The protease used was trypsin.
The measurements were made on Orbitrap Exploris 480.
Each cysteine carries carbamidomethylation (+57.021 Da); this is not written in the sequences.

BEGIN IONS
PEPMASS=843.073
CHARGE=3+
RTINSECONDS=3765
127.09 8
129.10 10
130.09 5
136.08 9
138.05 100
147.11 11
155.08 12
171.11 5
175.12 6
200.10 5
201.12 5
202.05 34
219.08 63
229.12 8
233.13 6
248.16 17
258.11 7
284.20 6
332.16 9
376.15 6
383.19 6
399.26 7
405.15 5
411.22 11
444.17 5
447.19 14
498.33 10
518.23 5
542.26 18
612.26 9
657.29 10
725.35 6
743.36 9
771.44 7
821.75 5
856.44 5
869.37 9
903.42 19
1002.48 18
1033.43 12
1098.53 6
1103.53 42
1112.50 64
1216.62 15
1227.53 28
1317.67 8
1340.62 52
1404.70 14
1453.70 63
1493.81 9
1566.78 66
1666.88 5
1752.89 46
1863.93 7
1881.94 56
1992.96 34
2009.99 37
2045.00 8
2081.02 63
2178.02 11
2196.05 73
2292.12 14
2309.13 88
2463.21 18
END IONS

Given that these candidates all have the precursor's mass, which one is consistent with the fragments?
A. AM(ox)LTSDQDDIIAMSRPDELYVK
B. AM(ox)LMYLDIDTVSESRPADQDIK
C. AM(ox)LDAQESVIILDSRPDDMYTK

Candidate C. The counts of b and y ions that match are 6 for A, 6 for B and 22 for C.

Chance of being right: 99%
Peak identities:
147.11 → y1
248.16 → y2
411.22 → y3
542.26 → y4
657.29 → y5
869.37 → y7
1112.50 → y9
1227.53 → y10
1340.62 → y11
1453.70 → y12
1566.78 → y13
1752.89 → y15
1881.94 → y16
2009.99 → y17
2081.02 → y18
2196.05 → y19
1098.53 → y19++
2309.13 → y20
219.08 → b2
332.16 → b3
447.19 → b4
518.23 → b5
129.10 → y1-H2O
130.09 → y1-NH3
1992.96 → y17-NH3
2178.02 → y19-H2O
2292.12 → y20-NH3
155.08 → b2-CH4SO
383.19 → b4-CH4SO
200.10 → internal AQ
201.12 → internal LD-CO
229.12 → internal LD
258.11 → internal QE
376.15 → internal M(ox)LD
444.17 → internal DAQE
136.08 → imm. Y